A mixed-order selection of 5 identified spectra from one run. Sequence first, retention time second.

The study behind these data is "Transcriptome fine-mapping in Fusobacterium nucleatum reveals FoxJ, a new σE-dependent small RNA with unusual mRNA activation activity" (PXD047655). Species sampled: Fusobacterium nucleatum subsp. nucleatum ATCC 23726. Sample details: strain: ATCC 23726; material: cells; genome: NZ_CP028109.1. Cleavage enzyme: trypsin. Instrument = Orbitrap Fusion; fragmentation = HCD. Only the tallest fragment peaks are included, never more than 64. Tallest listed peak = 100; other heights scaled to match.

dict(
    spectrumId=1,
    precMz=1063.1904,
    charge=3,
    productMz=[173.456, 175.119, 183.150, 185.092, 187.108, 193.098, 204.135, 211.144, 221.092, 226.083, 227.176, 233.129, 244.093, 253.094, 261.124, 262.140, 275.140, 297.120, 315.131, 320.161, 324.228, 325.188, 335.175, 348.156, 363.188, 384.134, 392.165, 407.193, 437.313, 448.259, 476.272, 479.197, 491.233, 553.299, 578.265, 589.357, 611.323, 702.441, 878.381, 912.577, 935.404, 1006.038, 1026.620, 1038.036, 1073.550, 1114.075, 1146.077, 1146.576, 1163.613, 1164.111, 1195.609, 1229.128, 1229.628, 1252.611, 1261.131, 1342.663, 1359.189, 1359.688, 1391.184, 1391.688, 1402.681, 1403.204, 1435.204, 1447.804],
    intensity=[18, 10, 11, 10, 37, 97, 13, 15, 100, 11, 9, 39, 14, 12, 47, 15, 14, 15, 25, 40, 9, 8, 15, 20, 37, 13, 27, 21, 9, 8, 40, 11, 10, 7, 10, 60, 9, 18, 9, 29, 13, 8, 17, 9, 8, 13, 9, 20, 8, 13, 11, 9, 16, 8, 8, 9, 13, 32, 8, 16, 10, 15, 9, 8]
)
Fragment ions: y2 (262.140), y3 (363.188), y4 (476.272), y5 (589.357), y6 (702.441), y8 (912.577), y9 (1026.620), y18²⁺ (1038.036), y20²⁺ (1146.077), y21²⁺ (1195.609), y22²⁺ (1261.131), y23²⁺ (1342.663), y24²⁺ (1391.184), b2 (221.092), b3 (320.161), b4 (407.193), y18-CH4SO²⁺ (1006.038), y20-CH4SO²⁺ (1114.075), y21-CH4SO²⁺ (1163.613), y22-CH4SO²⁺ (1229.128), y22-NH3²⁺ (1252.611), y24-CH4SO²⁺ (1359.189), a2 (193.098), int. PL-CO (183.150), int. SP (185.092), int. VS (187.108), int. PL (211.144), int. LI (227.176), int. PY-CO (233.129), int. PY (261.124), int. PLI (324.228), int. NPL (325.188), int. SPY (348.156), int. PYM (392.165), int. PLIL (437.313), int. SPYM (479.197), int. PYMV (491.233), y20²⁺ 13C (1146.576), y21-CH4SO²⁺ 13C (1164.111), y22-CH4SO²⁺ 13C (1229.628), y24-CH4SO²⁺ 13C (1359.688), y24²⁺ 13C (1391.688)
Proposed peptide: GYVSPYMVTDSERM[Oxidation]TAELDNPLILLTDK (prob. 0.99)
RT: 119.3 min

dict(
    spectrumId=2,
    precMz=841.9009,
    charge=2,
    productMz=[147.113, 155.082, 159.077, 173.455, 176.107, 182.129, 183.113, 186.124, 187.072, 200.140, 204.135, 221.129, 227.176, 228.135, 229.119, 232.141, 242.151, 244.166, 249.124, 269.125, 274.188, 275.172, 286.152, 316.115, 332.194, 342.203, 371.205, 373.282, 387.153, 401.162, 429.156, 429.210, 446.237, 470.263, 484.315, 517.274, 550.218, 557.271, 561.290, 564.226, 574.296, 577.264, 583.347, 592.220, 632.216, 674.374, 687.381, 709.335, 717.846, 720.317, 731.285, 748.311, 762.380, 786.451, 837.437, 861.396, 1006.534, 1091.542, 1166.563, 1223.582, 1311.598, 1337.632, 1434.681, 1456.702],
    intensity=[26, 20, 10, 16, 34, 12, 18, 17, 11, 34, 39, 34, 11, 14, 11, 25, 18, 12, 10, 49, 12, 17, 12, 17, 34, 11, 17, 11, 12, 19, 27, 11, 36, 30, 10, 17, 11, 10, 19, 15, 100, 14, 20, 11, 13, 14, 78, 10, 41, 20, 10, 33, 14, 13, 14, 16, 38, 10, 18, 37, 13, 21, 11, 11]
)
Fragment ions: y1 (147.113), y2 (204.135), y3 (275.172), y4 (332.194), y5 (446.237), y6 (517.274), y7 (574.296), y8 (687.381), y9 (786.451), y11 (1006.534), y12 (1166.563), y14 (1337.632), y15 (1434.681), y15²⁺ (717.846), b2 (249.124), y2-H2O (186.124), y5-NH3 (429.210), y7-NH3 (557.271), y15-NH3²⁺ (709.335), a2 (221.129), int. PG (155.082), int. IGA (242.151), int. PGN (269.125), int. PGNC[Carbamidomethyl] (429.156), int. PGNC[Carbamidomethyl]Y (592.220)
Proposed peptide: FTPGNC[Carbamidomethyl]YGVIGANGAGK (prob. 0.99)
RT: 67.3 min

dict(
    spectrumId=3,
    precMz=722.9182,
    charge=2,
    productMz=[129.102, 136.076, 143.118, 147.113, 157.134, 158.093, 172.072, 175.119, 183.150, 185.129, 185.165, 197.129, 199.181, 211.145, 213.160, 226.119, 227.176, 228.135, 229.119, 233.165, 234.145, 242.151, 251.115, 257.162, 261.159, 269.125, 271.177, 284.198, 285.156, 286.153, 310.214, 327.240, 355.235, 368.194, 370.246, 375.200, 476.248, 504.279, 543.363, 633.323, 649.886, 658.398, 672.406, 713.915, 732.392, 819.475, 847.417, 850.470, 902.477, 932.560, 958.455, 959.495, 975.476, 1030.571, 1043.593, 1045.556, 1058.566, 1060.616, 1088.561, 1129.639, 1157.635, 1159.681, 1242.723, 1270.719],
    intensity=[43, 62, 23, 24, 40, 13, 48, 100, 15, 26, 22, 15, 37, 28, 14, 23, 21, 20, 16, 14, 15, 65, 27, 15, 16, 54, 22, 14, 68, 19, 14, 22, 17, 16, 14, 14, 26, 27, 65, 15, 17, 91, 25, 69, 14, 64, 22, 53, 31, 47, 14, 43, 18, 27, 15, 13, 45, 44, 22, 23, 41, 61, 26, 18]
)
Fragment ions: y1 (175.119), y5 (543.363), y6 (672.406), y7 (819.475), y8 (932.560), y9 (1060.616), y10 (1159.681), y11²⁺ (658.398), b2 (286.153), b7 (902.477), b8 (959.495), b9 (1058.566), b10 (1157.635), b11 (1270.719), y1-NH3 (158.093), y2-NH3 (271.177), y3-NH3 (370.246), y9-NH3 (1043.593), y11-NH3²⁺ (649.886), b2-NH3 (269.125), b3-NH3 (368.194), a9 (1030.571), a10 (1129.639), a11 (1242.723), p-H2O²⁺ (713.915), int. VI-CO (185.165), int. VI (213.160), int. VQ (228.135), int. LF-CO (233.165), int. LF (261.159)
Proposed peptide: ERVQLFEGVVIR (prob. 0.99)
Another precursor seems to contribute: AIGILQDVEGAGTAK (2+, m/z 721.90): y1 (147.113), b2 (185.129), b3 (242.151), b4 (355.235), y6 (504.279), y7 (633.323), y8 (732.392), y9 (847.417), y10 (975.476), y11 (1088.561)
RT: 89.4 min

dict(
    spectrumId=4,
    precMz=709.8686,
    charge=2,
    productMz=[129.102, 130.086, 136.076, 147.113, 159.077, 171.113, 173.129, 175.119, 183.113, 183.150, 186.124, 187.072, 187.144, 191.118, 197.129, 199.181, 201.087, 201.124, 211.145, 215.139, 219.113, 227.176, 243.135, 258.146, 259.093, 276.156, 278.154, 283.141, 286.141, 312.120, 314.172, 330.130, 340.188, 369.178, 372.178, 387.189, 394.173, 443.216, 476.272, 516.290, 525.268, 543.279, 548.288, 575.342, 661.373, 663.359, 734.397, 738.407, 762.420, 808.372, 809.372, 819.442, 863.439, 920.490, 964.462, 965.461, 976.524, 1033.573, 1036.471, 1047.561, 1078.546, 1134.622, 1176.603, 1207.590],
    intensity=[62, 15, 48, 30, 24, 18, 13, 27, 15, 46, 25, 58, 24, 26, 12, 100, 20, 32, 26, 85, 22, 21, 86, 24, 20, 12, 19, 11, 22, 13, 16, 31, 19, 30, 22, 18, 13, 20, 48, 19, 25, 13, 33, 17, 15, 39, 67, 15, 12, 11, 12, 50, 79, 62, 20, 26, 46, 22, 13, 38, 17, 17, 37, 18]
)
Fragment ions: y1 (175.119), y4 (516.290), y5 (663.359), y6 (734.397), y7 (863.439), y8 (976.524), y9 (1047.561), y10 (1176.603), b2 (243.135), b3 (372.178), b4 (443.216), a2 (215.139), int. EEA-H2O (312.120), int. EAL (314.172), int. EEA (330.130)
Proposed peptide: IEEALEAFNINR (prob. 0.99)
Another precursor seems to contribute: GEVTLTGTLGNVMK (2+, m/z 710.38): y1 (147.113), b2 (187.072), y2 (278.154), b3 (286.141), b4 (387.189), y5 (548.288), y6 (661.373), y7 (762.420), y8 (819.442), y9 (920.490), y10 (1033.573), y11 (1134.622)
RT: 89.3 min

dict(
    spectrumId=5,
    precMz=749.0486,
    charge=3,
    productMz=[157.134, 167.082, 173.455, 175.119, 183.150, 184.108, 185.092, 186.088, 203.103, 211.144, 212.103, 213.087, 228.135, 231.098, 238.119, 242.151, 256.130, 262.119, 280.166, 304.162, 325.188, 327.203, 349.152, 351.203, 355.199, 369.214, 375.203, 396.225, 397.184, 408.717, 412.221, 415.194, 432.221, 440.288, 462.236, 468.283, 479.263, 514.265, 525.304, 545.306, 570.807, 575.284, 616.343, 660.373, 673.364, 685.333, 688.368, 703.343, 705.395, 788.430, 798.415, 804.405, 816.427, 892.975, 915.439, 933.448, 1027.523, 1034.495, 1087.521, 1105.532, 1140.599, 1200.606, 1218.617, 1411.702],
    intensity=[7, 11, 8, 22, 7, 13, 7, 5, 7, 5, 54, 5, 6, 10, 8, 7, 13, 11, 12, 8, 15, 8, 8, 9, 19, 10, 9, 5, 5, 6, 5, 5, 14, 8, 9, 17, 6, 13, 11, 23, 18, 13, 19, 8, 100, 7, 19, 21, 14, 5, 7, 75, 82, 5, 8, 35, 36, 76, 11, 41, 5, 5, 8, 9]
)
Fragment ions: y1 (175.119), y2 (304.162), y3 (432.221), y4 (545.306), y5 (616.343), y6 (673.364), y7 (804.405), y8 (933.448), y9 (1034.495), y10 (1105.532), y11 (1218.617), b2 (211.144), b4 (369.214), b5 (468.283), b6 (525.304), b7 (688.368), b8 (816.427), b10 (1027.523), b11 (1140.599), y3-NH3 (415.194), y8-H2O (915.439), y10-H2O (1087.521), y11-H2O (1200.606), y13-H2O (1411.702), b3-H2O (280.166), b4-H2O (351.203), b8-H2O (798.415), a2 (183.150), a5 (440.288), a7 (660.373), a8 (788.430), int. PS-H2O (167.082), int. PN-CO (184.108), int. PS (185.092), int. TE-CO (203.103), int. PN (212.103), int. TE-H2O (213.087), int. NL (228.135), int. TE (231.098), int. PSA-H2O (238.119), int. LQ (242.151), int. PSA (256.130), int. PNL (325.188), int. GYQ (349.152), int. PSAV (355.199), int. PNLA (396.225), int. PSAVG (412.221), int. PSAVGY (575.284)
Proposed peptide: IPSAVGYQPNLATEMGALQER (prob. 0.98)
RT: 98.4 min